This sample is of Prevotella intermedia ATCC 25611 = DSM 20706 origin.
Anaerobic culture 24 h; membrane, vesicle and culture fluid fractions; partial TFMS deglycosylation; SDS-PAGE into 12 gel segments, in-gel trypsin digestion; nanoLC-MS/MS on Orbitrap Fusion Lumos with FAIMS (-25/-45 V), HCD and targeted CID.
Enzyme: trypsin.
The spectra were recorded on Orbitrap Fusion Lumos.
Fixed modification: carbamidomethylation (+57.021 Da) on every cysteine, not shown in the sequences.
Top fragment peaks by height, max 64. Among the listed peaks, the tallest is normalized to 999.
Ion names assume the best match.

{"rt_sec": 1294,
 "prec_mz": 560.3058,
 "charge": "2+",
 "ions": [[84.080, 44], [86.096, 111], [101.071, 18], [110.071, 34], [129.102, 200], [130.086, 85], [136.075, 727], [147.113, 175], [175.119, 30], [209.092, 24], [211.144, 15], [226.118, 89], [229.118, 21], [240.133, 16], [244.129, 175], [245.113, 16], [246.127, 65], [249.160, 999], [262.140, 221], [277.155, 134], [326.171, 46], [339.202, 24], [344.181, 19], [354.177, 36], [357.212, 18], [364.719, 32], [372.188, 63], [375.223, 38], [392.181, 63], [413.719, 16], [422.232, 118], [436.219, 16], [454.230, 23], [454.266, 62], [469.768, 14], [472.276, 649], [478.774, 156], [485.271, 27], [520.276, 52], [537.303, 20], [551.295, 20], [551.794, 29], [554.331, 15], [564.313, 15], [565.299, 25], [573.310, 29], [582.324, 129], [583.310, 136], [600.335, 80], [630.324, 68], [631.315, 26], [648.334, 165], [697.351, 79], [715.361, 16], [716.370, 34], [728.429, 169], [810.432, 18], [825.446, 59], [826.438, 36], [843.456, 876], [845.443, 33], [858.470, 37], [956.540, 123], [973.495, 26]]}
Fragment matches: 249.160 [a2]; 843.456 [y7]; 136.075 [imm(Y)]; 472.276 [y4]; 262.140 [y2]; 129.102 [y1-H2O]; 244.129 [y2-H2O]; 147.113 [y1]; 728.429 [y6]; 648.334 [b5]; 478.774 [y8++]; 583.310 [y5-NH3]; 277.155 [b2]; 582.324 [y5-H2O]; 956.540 [y8]; 422.232 [y7++]; 86.096 [imm(L/I)]; 226.118 [internal QP]; 130.086 [y1-NH3]; 600.335 [y5]; 630.324 [b5-H2O]; 392.181 [b3]; 372.188 [internal DKQ]; 454.266 [y4-H2O]; 825.446 [y7-H2O]; 520.276 [b4]; 326.171 [internal PLD]; 84.080 [imm(K-NH3)]; 375.223 [y3]; 858.470 [b7]; 364.719 [y6++]; 551.794 [prec-NH3++]; 485.271 [internal IDKQ]; 631.315 [b5-NH3]; 973.495 [b8]; 339.202 [internal QPL]; 454.230 [internal QPLD]; 229.118 [internal ID]; 551.295 [prec-H2O++]; 357.212 [y3-H2O]; 101.071 [imm(Q)]; 245.113 [y2-NH3]; 413.719 [y7-NH3++]; 211.144 [internal PL]; 469.768 [y8-H2O++]
Call: YIDKQPLDK
Estimated probability: 0.50
Alternatives: YIDKQPIDK - 0.50
Precursor neutral mass: 1118.597 Da